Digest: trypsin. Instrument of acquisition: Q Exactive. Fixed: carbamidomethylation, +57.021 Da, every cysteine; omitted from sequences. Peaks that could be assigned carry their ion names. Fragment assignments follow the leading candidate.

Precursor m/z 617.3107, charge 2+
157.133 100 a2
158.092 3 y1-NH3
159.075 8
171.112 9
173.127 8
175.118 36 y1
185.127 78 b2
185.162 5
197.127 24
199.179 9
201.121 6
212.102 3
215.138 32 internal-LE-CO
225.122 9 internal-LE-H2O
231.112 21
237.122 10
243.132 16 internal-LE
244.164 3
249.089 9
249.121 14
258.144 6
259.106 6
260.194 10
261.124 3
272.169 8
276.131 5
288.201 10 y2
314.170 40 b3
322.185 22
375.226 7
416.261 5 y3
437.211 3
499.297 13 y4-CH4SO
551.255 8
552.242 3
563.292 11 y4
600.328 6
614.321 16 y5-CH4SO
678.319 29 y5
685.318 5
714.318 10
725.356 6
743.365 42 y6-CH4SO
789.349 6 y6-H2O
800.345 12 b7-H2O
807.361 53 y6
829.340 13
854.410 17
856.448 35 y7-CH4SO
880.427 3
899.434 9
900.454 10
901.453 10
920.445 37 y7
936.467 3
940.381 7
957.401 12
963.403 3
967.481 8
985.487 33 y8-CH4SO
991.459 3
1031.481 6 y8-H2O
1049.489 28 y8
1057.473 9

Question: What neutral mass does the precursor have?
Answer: In daltons, 1232.607, from (m/z − 1.00728) × 2.

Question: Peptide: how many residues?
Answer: 10 amino acid residues.

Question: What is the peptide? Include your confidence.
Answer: ALEIEDM(+15.99)QLR (0.99)

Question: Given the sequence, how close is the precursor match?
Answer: Using the theoretical m/z of 617.3108, one obtains an error of -0.2 ppm.

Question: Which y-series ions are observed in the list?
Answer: y1, y2, y3, y4, y5, y6, y7 and y8.